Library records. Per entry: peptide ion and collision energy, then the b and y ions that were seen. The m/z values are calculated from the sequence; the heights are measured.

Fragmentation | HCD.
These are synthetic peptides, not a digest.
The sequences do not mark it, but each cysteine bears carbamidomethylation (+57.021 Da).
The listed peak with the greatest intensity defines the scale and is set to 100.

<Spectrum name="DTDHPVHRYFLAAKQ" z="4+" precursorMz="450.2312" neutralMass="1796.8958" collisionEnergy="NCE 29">
<mzs>147.076 209.126 217.082 235.088 265.668 275.171 346.208 374.509 378.545 417.246 423.532 443.919 461.226 469.168 479.728 484.905 489.605 498.785 527.948 530.330 561.260 561.630 566.221 567.314 616.849 634.794 665.375 691.336 726.855 762.373</mzs>
<intensities>70 11 36 8 3 39 45 2 8 68 8 39 4 17 7 2 51 12 75 8 11 52 3 37 11 41 100 16 16 7</intensities>
<label>"y1" "y4 2+" "b2" "b4 2+" "y5 2+" "y2" "y3" "b9 3+" "y9 3+" "y4" "b10 3+" "y11 3+" "b11 3+" "b4" "b8 2+" "b12 3+" "y12 3+" "y8 2+" "y13 3+" "y5" "b9 2+" "y14 3+" "b5" "y9 2+" "y10 2+" "b10 2+" "y11 2+" "b11 2+" "b12 2+" "b13 2+"</label>
</Spectrum>

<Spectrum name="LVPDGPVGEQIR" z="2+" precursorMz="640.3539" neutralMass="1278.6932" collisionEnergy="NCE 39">
<mzs>175.119 213.160 288.203 351.201 399.727 416.262 534.278 545.304 602.326 701.394 798.447 855.468 864.446 970.495 1067.548</mzs>
<intensities>76 12 5 4 15 15 17 10 84 25 26 100 4 55 23</intensities>
<label>"y1" "b2" "y2" "y6 2+" "y7 2+" "y3" "y10 2+" "y4" "y5" "y6" "y7" "y8" "b9" "y9" "y10"</label>
</Spectrum>

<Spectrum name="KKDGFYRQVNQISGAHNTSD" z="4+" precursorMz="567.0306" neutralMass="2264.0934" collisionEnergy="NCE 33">
<mzs>129.102 134.045 221.077 257.197 288.661 341.851 372.224 394.662 412.888 448.243 455.574 512.272 561.806 573.226 618.828 644.263 648.666 682.349 682.857 701.285 739.399 788.317 846.944 901.401</mzs>
<intensities>28 24 7 10 2 2 9 2 16 3 14 9 19 9 72 3 4 4 100 13 11 70 3 5</intensities>
<label>"b2 2+" "y1" "y2" "b2" "b5 2+" "b8 3+" "b3" "y8 2+" "b10 3+" "b7 2+" "b11 3+" "b8 2+" "b9 2+" "y5" "b10 2+" "y6" "b17 3+" "b18 3+" "b11 2+" "y7" "b12 2+" "y8" "b15 2+" "y9"</label>
</Spectrum>

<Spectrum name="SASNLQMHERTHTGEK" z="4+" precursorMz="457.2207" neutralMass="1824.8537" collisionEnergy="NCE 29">
<mzs>147.113 159.076 276.155 333.177 409.196 434.225 479.241 489.577 527.591 547.771 556.602 560.590 580.281 613.291 672.331 677.320 733.862 790.884 834.400</mzs>
<intensities>34 66 4 11 6 13 9 37 30 29 100 10 26 65 6 84 77 17 6</intensities>
<label>"y1" "b2" "y2" "y3" "y10 3+" "y4" "y8 2+" "y12 3+" "y13 3+" "y9 2+" "y14 3+" "b15 3+" "y15 3+" "y10 2+" "y6" "y11 2+" "y12 2+" "y13 2+" "y14 2+"</label>
</Spectrum>

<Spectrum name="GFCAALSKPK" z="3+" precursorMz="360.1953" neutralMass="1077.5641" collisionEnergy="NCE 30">
<mzs>147.113 205.097 230.150 244.166 286.692 322.211 357.729 365.128 372.261 436.165 437.744 459.293 507.202 572.377 643.414 714.451</mzs>
<intensities>12 11 3 100 6 5 3 8 14 2 9 54 1 38 55 14</intensities>
<label>"y1" "b2" "y4 2+" "y2" "y5 2+" "y6 2+" "y7 2+" "b3" "y3" "b4" "y8 2+" "y4" "b5" "y5" "y6" "y7"</label>
</Spectrum>

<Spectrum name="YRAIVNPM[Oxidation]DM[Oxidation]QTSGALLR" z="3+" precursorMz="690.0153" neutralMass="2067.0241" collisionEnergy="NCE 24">
<mzs>175.119 288.203 359.206 401.287 407.732 481.250 496.763 504.293 529.346 538.763 554.277 603.361 612.281 616.378 627.794 676.310 676.321 717.404 726.834 733.342 834.379 845.484 890.921 961.492 992.519 1076.519 1107.546 1223.555</mzs>
<intensities>9 5 3 6 9 6 5 7 11 9 5 21 8 29 3 100 100 92 5 13 5 14 3 9 6 8 13 4</intensities>
<label>"y1" "y2" "b6 2+" "y3" "b7 2+" "b8 2+" "y9 2+" "b4" "y5" "b9 2+" "y10 2+" "b5" "b10 2+" "y6" "y11 2+" "b11 2+" "y12 2+" "b6" "b12 2+" "y13 2+" "b15 2+" "y8" "b16 2+" "b8" "y9" "b9" "y10" "b10"</label>
</Spectrum>